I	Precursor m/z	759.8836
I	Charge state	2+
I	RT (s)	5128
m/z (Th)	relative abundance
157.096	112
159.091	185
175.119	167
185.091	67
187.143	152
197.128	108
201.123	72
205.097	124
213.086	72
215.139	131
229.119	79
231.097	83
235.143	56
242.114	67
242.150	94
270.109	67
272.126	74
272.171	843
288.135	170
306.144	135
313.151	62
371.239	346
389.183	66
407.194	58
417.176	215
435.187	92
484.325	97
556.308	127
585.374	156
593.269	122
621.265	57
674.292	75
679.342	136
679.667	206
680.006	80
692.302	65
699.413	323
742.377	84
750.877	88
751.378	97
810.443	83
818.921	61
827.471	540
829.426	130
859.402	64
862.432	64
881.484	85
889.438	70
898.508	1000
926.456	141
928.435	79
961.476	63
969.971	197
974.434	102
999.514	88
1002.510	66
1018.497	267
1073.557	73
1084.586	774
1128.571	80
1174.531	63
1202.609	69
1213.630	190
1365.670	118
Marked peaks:
ion	m/z
y1 +R	175.119
y2 +P	272.171
y3 +V	371.239
y4 +I	484.325
y5 +T	585.374
y6 +N	699.413
y7 +Q	827.471
y8 +A	898.508
y9 +W	1084.586
y10 +E	1213.630
b2 +FG	205.097
b3 +T	306.144
b4 +E	435.187
b5 +W	621.265
b6 +A	692.302
y7-NH3	810.443
y8-NH3	881.484
b3-H2O	288.135
b4-H2O	417.176
b6-H2O	674.292
a4	407.194
a5	593.269
precursor-H2O^2+	750.877
precursor-NH3^2+	751.378
internal-TI-CO	187.143
internal-VP	197.128
internal-TE-H2O	213.086
internal-TI	215.139
internal-TE	231.097
imm. W	159.091
Possible sequences: {"FGTEWAQNTIVPR": 0.99}
PTMs: none
Bonds covered: 11 of 12
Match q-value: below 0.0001
Protein: Protein phosphatase 2, regulatory subunit A, beta (Ppp2r1b, A0A8C2N0K7)
Protein positions: 456-468
Residues the ladder does not order: F1-G2
Probably mixed in: AAVPSGASTGIYEALELRDNDK/3 at m/z 759.71, with b3 242.150, y7 889.438, y9 1073.557, y11 1365.670

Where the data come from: Species sampled: Cricetulus griseus. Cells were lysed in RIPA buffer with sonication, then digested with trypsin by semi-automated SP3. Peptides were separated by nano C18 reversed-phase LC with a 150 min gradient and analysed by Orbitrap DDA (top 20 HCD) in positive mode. Proteolysis: trypsin. The instrument in this experiment was Orbitrap Eclipse; ions were fragmented by HCD.